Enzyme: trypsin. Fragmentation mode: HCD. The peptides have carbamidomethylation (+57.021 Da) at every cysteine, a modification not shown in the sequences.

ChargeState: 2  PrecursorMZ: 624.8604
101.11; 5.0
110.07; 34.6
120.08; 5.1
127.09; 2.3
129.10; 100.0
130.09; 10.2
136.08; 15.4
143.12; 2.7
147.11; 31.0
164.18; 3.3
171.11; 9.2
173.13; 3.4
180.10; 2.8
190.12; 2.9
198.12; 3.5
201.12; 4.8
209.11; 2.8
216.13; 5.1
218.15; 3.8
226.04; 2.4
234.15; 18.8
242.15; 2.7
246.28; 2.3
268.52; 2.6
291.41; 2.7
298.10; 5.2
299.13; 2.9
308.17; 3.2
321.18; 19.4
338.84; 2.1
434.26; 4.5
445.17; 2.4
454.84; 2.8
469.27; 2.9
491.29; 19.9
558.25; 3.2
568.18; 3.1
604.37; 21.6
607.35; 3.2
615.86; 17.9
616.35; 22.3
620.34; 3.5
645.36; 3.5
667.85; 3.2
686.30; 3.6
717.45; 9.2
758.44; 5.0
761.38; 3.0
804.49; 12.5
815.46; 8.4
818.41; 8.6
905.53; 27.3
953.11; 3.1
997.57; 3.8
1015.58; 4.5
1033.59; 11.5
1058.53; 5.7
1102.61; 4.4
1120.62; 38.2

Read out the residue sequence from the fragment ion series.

The precursor ion at m/z 624.8604 carries charge 2+, so its neutral mass is 1247.706 Da.

Reading from the C-terminal end, the y series starts at water plus a proton (19.018):
y1 147.11: +128.09 = K
y2 234.15: +87.04 = S
y3 321.18: +87.03 = S
y4 434.26: +113.08 = L/I
y5 491.29: +57.03 = G
y6 604.37: +113.08 = L/I
y7 717.45: +113.08 = L/I
y8 804.49: +87.04 = S
y9 905.53: +101.04 = T
y10 1033.59: +128.06 = Q
y11 1120.62: +87.03 = S
Taking the last y ion from MH+ leaves 128.09 = K

Here is the b series, read from the N-terminus and starting from a proton (1.007):
b2 216.13: +215.12 = perhaps K + S (order unknown)
b? 645.36: +429.23 = a gap of unknown composition
b? 758.44: +113.08 = L/I
b? 815.46: +57.02 = G
b? 1015.58: +200.12 = perhaps L/I + S, or T + V (order unknown)
b? 1102.61: +87.03 = S
Interval from the last b ion to the full peptide (MH+ less H2O): 128.09 = K

The spectrum matches KSQTSILGLSSK, whose calculated mass is 1247.709 Da. These steps cannot tell L from I.

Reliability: very high, 99%
Peak annotations: a1 (101.11); y1-H2O (129.10); y1-NH3 (130.09); internal LG-CO (143.12); y1 (147.11); internal LG (171.11); internal SI-CO (173.13); b2-H2O (198.12); internal SI (201.12); b2 (216.13); y2 (234.15); y3 (321.18); y4 (434.26); y5 (491.29); y6 (604.37); prec-H2O²⁺ (615.86); prec-NH3²⁺ (616.35); b6 (645.36); y7 (717.45); b7 (758.44); y8 (804.49); b8 (815.46); y9 (905.53); b10-H2O (997.57); b10 (1015.58); y10 (1033.59); b11 (1102.61); y11 (1120.62)